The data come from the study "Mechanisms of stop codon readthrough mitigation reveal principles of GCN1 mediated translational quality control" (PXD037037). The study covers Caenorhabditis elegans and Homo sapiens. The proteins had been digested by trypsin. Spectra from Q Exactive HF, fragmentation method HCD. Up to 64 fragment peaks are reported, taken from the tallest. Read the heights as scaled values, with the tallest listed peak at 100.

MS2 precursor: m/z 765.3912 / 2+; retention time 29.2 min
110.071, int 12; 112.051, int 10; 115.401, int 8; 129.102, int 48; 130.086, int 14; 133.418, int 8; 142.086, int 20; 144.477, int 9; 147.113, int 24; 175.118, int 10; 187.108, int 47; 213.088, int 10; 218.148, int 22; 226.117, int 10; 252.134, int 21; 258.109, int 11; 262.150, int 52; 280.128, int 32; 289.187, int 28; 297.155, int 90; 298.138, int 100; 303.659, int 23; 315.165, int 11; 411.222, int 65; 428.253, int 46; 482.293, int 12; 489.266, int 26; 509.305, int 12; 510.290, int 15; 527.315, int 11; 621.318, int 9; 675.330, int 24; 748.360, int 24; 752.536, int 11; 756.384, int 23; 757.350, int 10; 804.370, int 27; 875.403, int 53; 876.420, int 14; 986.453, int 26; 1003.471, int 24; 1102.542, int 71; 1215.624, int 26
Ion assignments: 129.102 y1-H2O | 130.086 y1-NH3 | 147.113 y1 | 218.148 y2 | 258.109 int(AEG) | 289.187 y3 | 297.155 b2-H2O | 298.138 b2-NH3 | 315.165 b2 | 411.222 b3-NH3 | 428.253 b3 | 489.266 y5 | 509.305 b4-H2O | 510.290 b4-NH3 | 527.315 b4 | 675.330 y7 | 756.384 parent-H2O++ | 804.370 y8 | 875.403 y9 | 986.453 y10-NH3 | 1003.471 y10 | 1102.542 y11 | 1215.624 y12
Suggested sequence: QK(+58.01)IVQAEGEAEAAK
P(correct): 75%
Lower-ranked matches: none of these [25%]